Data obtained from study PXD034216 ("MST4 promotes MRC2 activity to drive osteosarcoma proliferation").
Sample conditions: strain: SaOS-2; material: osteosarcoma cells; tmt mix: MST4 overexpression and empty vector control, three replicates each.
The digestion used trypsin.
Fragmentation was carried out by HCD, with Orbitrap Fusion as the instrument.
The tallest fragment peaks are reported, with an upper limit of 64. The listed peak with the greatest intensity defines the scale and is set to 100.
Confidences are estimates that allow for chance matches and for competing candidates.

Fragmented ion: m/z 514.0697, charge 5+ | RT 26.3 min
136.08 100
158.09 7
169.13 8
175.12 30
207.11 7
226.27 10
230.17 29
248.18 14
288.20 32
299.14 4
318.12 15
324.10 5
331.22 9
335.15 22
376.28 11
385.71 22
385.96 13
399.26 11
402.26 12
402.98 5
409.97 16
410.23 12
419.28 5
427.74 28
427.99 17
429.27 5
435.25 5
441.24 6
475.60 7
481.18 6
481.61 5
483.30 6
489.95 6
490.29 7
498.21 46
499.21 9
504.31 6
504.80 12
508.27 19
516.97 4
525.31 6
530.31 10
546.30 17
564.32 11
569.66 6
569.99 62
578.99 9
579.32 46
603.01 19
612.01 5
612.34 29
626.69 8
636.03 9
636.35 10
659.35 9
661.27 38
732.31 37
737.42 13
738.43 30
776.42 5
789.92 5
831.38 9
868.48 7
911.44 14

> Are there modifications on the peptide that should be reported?
Yes, specifically a TMT 6/10/11-plex tag on the N-terminus, a TMT 6/10/11-plex tag on K7 and carbamidomethylation on C16.

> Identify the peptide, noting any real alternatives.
{"(tmt)-TAQEHDK(tmt)RDPVVAYYC(cam)R": "very high"}

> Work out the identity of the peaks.
Imm-Y at 136.08, y1-NH3 at 158.09, y1 at 175.12, intact tag at 230.17, y2-NH3 at 318.12, int. YC(cam) at 324.10, b1 at 331.22, y2 at 335.15, b2 at 402.26, b8 3+ at 475.60, y3-NH3 at 481.18, y3 at 498.21, b3 at 530.31, b10 3+ at 546.30, b11 3+ at 579.32, b12 3+ at 612.34, b13 3+ at 636.03, b4 at 659.35, y4 at 661.27, y5 at 732.31, y6 at 831.38, b11 2+ at 868.48, b6 at 911.44

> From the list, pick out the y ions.
y1, y2, y3, y4, y5 and y6.

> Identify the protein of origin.
Vacuolar protein sorting-associated protein VTA1 homolog (VTA1, Q9NP79), residues 23 to 39.

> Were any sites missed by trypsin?
Missed after K7 and R8; count 2.